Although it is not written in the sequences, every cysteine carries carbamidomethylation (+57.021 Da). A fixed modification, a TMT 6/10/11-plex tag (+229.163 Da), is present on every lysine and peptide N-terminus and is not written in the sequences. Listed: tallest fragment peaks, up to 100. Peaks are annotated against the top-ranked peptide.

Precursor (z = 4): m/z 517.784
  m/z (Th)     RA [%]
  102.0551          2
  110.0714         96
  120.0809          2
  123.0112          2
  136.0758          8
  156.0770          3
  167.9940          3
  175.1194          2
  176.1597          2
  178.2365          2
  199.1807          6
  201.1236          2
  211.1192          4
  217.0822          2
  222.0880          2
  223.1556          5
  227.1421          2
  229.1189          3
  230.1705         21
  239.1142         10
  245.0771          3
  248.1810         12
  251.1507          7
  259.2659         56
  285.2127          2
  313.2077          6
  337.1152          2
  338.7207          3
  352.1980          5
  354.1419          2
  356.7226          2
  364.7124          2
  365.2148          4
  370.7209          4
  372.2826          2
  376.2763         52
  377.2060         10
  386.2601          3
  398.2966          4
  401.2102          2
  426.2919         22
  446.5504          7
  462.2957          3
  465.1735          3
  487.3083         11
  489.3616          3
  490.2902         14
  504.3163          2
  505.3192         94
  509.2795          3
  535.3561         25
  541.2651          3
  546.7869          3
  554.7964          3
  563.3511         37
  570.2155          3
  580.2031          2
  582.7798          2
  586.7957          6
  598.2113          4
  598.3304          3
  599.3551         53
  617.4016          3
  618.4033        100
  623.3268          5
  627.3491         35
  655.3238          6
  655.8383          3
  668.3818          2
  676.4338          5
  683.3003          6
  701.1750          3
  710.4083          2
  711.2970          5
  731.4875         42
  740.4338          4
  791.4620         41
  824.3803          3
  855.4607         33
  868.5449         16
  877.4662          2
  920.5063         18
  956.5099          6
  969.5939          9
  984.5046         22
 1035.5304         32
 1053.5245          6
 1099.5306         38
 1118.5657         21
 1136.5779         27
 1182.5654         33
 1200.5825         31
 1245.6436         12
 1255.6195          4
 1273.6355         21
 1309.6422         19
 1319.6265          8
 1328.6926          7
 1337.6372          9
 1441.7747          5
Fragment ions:
- Imm-E, 102.06
- Imm-H, 110.07
- internal LD-28, 201.12
- internal TH-28, 211.12
- internal N[+0.9840]T, 217.08
- internal LH-28, 223.16
- internal LD, 229.12
- whole tag, 230.17
- internal TH, 239.11
- internal DE, 245.08
- internal LH, 251.15
- internal THL, 352.20
- internal N[+0.9840]TH, 354.14
- b4^2+, 370.72
- y1, 376.28
- b1, 377.21
- b2-64, 426.29
- b9^3+, 446.55
- a2, 462.30
- y2-18, 487.31
- b2, 490.29
- y2, 505.32
- b7-18^2+, 541.27
- b3-64, 563.35
- y8-18^2+, 598.33
- a3, 599.36
- y3, 618.40
- b3, 627.35
- y9-18^2+, 655.84
- b4-64, 676.43
- y4, 731.49
- b4, 740.43
- b5-64, 791.46
- b5, 855.46
- y5, 868.54
- b6-64, 920.51
- a6, 956.51
- y6, 969.59
- b6, 984.50
- b7-64, 1035.53
- b7, 1099.53
- b8-64, 1136.58
- b8-18, 1182.57
- b8, 1200.58
- b9-64, 1273.64
- a9, 1309.64
- b9-18, 1319.63
- y9, 1328.69
- b9, 1337.64
- y10, 1441.77
Sequence: M[+15.9949]LHLDEN[+0.9840]THLIEK
Conf.: 50%
Alternative assignments: M[+15.9949]IHLDEN[+0.9840]THLIEK 50%
Mass alone cannot separate the I and L versions.
Measured neutral mass: 2067.107 Da

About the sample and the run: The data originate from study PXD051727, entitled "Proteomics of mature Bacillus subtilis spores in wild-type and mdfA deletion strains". Sample from Bacillus subtilis PY79. The sample: strain: PY79; material: mature spores; extract: high pH reversed-phase peptide fraction; fraction: 2. Peptides were generated by digestion with trypsin. What were the spectra measured on? Orbitrap Fusion.